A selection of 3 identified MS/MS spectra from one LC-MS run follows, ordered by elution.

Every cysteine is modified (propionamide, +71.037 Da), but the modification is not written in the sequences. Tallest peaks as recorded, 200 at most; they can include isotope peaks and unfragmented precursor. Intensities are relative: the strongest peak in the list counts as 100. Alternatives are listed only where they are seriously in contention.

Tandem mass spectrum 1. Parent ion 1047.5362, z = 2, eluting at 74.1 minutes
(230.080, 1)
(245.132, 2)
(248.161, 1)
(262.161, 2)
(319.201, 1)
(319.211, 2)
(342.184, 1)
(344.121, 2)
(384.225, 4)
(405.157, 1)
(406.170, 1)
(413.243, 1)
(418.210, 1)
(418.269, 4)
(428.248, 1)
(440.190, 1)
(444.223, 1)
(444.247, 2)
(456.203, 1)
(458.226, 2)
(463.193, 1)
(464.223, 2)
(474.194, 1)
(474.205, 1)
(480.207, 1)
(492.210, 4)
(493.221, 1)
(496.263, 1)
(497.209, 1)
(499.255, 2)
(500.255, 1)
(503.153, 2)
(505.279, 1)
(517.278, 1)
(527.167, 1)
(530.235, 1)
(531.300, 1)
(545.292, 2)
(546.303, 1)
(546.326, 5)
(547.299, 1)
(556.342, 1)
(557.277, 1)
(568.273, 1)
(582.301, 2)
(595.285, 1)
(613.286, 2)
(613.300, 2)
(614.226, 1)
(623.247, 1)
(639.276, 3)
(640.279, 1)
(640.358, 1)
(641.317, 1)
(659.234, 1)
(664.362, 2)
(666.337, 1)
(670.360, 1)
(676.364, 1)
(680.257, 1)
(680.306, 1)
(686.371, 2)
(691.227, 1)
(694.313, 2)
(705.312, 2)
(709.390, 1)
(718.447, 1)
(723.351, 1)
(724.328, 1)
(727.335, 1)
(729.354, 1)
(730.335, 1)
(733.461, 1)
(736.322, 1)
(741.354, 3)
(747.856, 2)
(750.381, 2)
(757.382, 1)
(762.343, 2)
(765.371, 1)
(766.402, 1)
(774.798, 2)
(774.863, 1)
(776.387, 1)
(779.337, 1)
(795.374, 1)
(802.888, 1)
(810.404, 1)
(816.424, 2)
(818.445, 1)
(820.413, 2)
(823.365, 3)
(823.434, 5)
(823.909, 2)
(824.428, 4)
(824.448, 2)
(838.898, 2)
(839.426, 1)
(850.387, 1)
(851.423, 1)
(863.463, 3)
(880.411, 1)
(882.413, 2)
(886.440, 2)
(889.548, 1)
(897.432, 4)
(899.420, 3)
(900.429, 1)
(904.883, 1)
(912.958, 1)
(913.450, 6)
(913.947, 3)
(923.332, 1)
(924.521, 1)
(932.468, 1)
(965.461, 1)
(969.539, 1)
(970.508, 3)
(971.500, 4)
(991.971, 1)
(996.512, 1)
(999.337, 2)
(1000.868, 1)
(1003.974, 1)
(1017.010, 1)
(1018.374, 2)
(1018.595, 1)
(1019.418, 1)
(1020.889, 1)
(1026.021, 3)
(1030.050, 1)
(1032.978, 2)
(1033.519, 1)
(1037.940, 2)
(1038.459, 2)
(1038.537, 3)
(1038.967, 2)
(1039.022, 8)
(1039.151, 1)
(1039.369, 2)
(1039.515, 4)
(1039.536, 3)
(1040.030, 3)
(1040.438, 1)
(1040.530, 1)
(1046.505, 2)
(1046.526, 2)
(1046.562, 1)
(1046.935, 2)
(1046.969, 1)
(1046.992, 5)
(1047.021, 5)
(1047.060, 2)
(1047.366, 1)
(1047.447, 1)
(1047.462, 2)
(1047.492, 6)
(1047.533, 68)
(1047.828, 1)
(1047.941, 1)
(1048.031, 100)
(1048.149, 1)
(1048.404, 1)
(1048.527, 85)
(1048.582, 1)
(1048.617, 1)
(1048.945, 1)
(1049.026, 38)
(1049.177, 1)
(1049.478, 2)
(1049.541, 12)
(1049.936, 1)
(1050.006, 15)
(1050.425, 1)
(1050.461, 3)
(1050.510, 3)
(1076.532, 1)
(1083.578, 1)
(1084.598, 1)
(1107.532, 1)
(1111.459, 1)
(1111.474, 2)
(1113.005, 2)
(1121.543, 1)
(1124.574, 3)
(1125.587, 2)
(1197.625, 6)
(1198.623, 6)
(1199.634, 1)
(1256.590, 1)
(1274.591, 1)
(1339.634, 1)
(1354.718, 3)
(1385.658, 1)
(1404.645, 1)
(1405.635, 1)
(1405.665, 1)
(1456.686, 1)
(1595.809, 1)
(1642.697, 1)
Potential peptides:
1) LGVNN(+0.98)NQGVNIFNYQVATK (high)
Cleavages seen: 14 of 18
Source protein: Rabankyrin-5 (ANKFY1, Q9P2R3)
Observed mass: 2093.058 Da
Residues whose order the peaks leave open: L1-V3, G8-V9, T18-K19
Peak annotations:
| m/z | ion |
|---|---|
| 248.161 | y2 |
| 319.201 | y3 |
| 344.121 | internal NN(+0.98)N |
| 384.225 | b4 |
| 418.269 | y4 |
| 499.255 | b5 |
| 500.255 | b5 iso1 |
| 546.326 | y5 |
| 595.285 | b6-H2O |
| 613.300 | b6 |
| 709.390 | y6 |
| 723.351 | b7-H2O |
| 724.328 | b7-NH3 |
| 741.354 | b7 |
| 823.434 | y7 |
| 880.411 | b9-NH3 |
| 897.432 | b9 |
| 912.958 | y16^2 |
| 970.508 | y8 |
| 1038.537 | prec-H2O^2 |
| 1039.022 | prec-NH3^2 |
| 1039.515 | prec-NH3^2 iso1 |
| 1047.533 | prec^2 |
| 1048.031 | prec^2 iso1 |
| 1048.527 | prec^2 iso2 |
| 1083.578 | y9 |
| 1107.532 | b11-NH3 |
| 1124.574 | b11 |
| 1125.587 | b11 iso1 |
| 1197.625 | y10 |
| 1198.623 | y10 iso1 |
| 1199.634 | y10 iso2 |
| 1595.809 | y14 |

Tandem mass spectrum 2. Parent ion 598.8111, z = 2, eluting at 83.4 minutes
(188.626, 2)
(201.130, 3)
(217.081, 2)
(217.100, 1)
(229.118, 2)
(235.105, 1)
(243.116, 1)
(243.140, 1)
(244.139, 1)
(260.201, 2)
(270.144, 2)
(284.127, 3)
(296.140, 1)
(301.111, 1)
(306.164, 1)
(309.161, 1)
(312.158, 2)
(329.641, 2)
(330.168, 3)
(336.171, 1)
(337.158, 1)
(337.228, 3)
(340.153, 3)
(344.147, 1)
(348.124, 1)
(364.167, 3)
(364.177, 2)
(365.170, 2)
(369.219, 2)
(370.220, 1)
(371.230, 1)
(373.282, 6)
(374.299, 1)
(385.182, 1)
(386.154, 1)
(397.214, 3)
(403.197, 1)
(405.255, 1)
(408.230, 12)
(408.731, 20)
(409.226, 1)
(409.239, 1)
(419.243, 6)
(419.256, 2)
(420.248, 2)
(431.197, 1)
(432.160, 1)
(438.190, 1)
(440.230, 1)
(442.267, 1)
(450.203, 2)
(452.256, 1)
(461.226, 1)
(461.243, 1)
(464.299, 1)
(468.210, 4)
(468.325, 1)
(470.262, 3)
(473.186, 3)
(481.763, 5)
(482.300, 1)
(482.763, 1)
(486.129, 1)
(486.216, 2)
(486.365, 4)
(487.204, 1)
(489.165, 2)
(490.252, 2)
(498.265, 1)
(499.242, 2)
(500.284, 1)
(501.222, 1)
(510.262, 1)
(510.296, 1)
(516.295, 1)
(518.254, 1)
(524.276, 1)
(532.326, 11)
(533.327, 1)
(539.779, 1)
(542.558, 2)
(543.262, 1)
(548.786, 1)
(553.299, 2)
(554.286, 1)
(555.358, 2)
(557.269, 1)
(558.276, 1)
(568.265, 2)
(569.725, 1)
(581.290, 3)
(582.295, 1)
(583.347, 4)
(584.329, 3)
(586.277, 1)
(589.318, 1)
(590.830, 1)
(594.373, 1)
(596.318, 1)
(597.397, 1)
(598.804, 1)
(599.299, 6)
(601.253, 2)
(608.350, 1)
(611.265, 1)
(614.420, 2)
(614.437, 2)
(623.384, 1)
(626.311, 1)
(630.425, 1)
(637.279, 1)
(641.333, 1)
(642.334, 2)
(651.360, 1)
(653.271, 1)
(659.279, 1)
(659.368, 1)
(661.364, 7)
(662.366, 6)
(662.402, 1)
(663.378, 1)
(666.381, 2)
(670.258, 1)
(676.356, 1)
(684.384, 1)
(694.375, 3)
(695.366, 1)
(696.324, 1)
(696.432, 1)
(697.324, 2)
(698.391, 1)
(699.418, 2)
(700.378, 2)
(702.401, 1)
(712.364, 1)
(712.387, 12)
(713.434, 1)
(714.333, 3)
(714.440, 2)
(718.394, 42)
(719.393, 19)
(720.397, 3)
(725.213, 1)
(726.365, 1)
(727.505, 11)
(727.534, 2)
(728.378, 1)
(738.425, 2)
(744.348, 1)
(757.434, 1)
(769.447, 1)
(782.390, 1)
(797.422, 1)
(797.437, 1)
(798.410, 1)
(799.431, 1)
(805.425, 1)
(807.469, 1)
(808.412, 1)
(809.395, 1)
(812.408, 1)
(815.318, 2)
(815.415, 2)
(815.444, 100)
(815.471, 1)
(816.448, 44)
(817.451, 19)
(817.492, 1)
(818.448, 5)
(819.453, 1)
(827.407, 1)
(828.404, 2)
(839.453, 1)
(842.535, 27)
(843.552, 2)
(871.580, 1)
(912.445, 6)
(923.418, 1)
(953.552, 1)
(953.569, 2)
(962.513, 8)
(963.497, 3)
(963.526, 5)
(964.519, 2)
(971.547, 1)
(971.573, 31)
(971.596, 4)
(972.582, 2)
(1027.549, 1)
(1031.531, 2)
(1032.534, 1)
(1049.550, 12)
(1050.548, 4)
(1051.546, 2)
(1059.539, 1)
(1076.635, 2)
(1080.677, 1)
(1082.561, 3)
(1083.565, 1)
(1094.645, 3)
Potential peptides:
1) FSFPGELLMR (very high)
Cleavages seen: 8 of 9
Observed mass: 1195.608 Da
Residues whose order the peaks leave open: M9-R10
Peak annotations:
| m/z | ion |
|---|---|
| 217.100 | b2-H2O |
| 235.105 | b2 |
| 306.164 | y2 |
| 364.167 | b3-H2O |
| 365.170 | b3-H2O iso1 |
| 408.230 | y7^2 |
| 419.243 | y3 |
| 420.248 | y3 iso1 |
| 461.226 | b4-H2O |
| 481.763 | y8^2 |
| 510.296 | internal PGELL |
| 532.326 | y4 |
| 533.327 | y4 iso1 |
| 641.333 | internal PGELLM |
| 661.364 | y5 |
| 662.366 | y5 iso1 |
| 700.378 | y6-H2O |
| 718.394 | y6 |
| 719.393 | y6 iso1 |
| 720.397 | y6 iso2 |
| 797.437 | y7-H2O |
| 798.410 | y7-NH3 |
| 815.444 | y7 |
| 816.448 | y7 iso1 |
| 817.451 | y7 iso2 |
| 818.448 | y7 iso3 |
| 962.513 | y8 |
| 1031.531 | y9-H2O |
| 1032.534 | y9-H2O iso1 |
| 1049.550 | y9 |
| 1050.548 | y9 iso1 |
| 1051.546 | y9 iso2 |

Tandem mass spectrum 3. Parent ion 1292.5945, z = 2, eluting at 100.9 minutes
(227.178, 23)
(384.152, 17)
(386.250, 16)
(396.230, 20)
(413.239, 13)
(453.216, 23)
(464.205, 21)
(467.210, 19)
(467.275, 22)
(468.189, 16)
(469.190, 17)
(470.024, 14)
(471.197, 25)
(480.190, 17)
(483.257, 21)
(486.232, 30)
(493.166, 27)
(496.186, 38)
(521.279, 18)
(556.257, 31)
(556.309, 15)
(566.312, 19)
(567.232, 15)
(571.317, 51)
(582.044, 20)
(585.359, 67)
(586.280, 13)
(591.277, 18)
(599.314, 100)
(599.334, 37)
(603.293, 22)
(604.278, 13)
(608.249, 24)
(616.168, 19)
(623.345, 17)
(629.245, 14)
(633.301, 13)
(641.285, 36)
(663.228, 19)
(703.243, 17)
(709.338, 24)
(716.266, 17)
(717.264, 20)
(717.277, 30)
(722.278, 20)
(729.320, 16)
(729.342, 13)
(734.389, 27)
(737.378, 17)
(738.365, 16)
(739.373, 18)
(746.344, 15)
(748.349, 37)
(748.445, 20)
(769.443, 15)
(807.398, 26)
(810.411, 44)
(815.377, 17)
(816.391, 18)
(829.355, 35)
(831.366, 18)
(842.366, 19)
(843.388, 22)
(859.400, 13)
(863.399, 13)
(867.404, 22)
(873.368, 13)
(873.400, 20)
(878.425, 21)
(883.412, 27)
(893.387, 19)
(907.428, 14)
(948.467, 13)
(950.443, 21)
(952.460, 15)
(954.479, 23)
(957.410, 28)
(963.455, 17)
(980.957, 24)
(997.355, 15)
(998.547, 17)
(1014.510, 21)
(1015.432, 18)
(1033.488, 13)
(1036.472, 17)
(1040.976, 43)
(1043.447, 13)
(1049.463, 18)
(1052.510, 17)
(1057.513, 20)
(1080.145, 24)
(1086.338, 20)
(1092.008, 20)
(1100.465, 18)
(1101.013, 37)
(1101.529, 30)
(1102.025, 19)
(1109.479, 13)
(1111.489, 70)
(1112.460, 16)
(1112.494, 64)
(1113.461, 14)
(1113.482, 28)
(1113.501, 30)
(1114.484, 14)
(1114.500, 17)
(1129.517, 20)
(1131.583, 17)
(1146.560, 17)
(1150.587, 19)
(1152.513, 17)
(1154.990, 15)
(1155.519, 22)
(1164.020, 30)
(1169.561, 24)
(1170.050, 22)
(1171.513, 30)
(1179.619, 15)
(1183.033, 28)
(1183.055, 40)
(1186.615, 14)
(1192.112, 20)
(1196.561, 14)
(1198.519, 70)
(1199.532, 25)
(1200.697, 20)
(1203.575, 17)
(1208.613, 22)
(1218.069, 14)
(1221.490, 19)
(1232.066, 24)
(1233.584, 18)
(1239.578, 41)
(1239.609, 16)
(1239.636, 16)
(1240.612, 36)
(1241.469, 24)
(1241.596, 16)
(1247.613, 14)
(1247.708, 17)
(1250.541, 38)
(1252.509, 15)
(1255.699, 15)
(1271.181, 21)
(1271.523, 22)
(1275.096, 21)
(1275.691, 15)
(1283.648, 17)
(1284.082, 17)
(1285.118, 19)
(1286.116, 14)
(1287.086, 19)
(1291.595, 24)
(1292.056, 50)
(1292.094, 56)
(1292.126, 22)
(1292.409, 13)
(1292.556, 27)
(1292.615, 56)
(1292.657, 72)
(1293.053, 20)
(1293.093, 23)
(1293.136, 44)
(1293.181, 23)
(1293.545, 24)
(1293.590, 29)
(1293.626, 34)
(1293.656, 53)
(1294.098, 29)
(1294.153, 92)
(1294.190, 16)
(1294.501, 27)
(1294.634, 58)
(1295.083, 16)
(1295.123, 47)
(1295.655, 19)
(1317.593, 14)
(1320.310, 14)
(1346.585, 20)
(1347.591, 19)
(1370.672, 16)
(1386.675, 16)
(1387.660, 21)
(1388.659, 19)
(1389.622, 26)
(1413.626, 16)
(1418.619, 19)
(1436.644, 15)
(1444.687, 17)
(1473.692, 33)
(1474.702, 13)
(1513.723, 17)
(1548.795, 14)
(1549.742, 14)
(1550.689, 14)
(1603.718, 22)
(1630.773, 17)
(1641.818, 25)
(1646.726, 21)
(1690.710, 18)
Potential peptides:
1) EIIGWPGGSGDGIFSPGGAISNMYAM (high)
Cleavages seen: 12 of 25
Source protein: Glutamate decarboxylase 2 (GAD2, Q05329)
Observed mass: 2583.174 Da
Residues whose order the peaks leave open: E1-G4, P6-G8, S9-G10, D11-I13, P16-G17, G18-A19, N22-M23, Y24-M26
Peak annotations:
| m/z | ion |
|---|---|
| 384.152 | y3 |
| 413.239 | b4 |
| 571.317 | a5 |
| 599.314 | b5 |
| 629.245 | y5 |
| 716.266 | y6 |
| 810.411 | b8 |
| 829.355 | y7 |
| 954.479 | b10 |
| 957.410 | y9 |
| 1111.489 | y11 |
| 1112.494 | y11 iso1 |
| 1113.501 | y11 iso2 |
| 1114.500 | y11 iso3 |
| 1198.519 | y12 |
| 1199.532 | y12 iso1 |
| 1239.578 | b13 |
| 1284.082 | prec-NH3^2 |
| 1386.675 | b14 |
| 1473.692 | b15 |
| 1474.702 | b15 iso1 |

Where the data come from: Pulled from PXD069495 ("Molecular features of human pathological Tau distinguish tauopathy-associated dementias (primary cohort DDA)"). The sample under study is from Homo sapiens. Conditions of this sample: material: cerebral cortex; clinical group: chronic traumatic encephalopathy; extract: sarkosyl-insoluble fraction. Proteins were subjected to digestion with trypsin. Note that the instrument was timsTOF Pro.